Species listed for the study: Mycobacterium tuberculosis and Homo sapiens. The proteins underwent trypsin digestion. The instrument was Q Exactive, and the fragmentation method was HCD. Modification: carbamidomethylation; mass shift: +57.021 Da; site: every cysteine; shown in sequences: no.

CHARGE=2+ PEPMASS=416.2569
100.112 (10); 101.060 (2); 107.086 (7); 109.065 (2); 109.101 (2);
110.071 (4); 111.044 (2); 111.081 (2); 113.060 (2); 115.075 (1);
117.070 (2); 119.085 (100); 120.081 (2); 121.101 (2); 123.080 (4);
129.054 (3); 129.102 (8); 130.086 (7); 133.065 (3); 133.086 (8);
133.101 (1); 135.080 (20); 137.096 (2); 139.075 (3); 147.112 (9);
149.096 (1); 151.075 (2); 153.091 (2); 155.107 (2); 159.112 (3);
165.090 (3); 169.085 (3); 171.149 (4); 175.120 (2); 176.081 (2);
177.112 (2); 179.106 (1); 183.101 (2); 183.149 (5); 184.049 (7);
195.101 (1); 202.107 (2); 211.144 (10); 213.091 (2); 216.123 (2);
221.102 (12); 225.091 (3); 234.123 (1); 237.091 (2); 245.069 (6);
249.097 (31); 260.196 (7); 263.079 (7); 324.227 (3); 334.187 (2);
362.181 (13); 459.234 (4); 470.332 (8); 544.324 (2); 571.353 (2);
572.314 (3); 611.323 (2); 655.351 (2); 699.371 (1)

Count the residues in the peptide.
7 residues.

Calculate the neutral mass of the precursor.
(m/z − 1.00728) × 2 = 830.499 Da.

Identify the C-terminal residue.
K, lysine.

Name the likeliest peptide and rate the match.
(pyro)-QHLPLIK
ID confidence: very high

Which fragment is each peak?
110.07 is H immonium; 129.10 is y1-H2O; 130.09 is y1-NH3; 147.11 is y1; 221.10 is a2; 249.10 is b2; 260.20 is y2; 324.23 is internal LPL; 334.19 is a3; 362.18 is b3; 459.23 is b4; 470.33 is y4; 544.32 is a5; 572.31 is b5

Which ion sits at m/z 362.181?
Identity of m/z 362.181: b3 - the first 3 residues (QHL), charge 1+.

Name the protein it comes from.
Fibrinogen alpha chain (FGA, P02671, Homo sapiens), residues 219 to 225.

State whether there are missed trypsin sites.
None present.

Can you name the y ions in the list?
y1, y2 and y4.